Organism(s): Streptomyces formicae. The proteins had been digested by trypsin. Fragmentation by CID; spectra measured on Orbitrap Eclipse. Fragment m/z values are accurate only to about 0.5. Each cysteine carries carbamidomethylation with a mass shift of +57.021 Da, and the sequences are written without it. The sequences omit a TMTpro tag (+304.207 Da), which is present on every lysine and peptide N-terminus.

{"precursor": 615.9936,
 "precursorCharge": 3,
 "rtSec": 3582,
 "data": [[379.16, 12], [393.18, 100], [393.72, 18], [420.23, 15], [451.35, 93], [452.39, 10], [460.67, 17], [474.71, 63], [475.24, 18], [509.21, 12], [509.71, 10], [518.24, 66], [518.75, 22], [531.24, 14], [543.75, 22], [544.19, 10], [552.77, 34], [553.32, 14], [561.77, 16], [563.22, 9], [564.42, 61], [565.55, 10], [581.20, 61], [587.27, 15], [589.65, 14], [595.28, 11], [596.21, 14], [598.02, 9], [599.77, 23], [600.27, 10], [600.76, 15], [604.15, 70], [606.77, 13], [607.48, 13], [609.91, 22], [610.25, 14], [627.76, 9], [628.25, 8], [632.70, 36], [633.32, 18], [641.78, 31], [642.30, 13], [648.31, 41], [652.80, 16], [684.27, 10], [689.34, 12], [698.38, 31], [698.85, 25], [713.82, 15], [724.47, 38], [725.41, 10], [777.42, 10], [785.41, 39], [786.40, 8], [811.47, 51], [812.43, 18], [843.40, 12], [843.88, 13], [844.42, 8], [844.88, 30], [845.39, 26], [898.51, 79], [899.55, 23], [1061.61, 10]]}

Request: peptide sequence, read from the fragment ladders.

For precursor m/z 615.9936 and charge 3+: neutral mass 1844.959 Da.

y series, read from the C-terminus, beginning at water plus a proton (19.018):
y1 451.35: +432.33 = K(+304.21)
y2 564.42: +113.07 = L/I
y3 724.47: +160.05 = C(+57.02)
y4 811.47: +87.00 = S
y5 898.51: +87.04 = S
y6 1061.61: +163.10 = Y
Interval from the last y ion to the full peptide (MH+): 784.36 = unidentified residues

b series, read from the N-terminus, beginning at a proton (1.007):
b1 420.23: +419.22 = D with the terminal +304.21
b3 648.31: +228.08 = a mass that would fit D + L/I, or E + V, or M + P, or N + N
b4 785.41: +137.10 = H

Combined: D<gap 228.08>HYSSCLK. These steps give only the mass of each gap. Read L as L or I.

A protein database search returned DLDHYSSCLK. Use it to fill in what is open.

228.08 Da is LD, whose residues add up to 228.111.
Whole peptide: calculated 1844.959 Da, measured 1844.959.

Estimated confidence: 99%
Peaks accounted for: b4++ at 393.18; y1 at 451.35; y5 at 898.51; b6++ at 518.24; b5++ at 474.71; y2 at 564.42; y4 at 811.47; b3 at 648.31; b4 at 785.41; y3 at 724.47; b7-H2O++ at 552.77; b9++ at 698.38; b8++ at 641.78; y5 13C at 899.55; y7++ at 599.77; y4 13C at 812.43; b7++ at 561.77; b1 at 420.23; y9++ at 713.82; y6++ at 531.24; p-H2O+++ at 610.25; b9-H2O++ at 689.34; y6 at 1061.61; y3 13C at 725.41; y1 13C at 452.39; y2 13C at 565.55; b4 13C at 786.40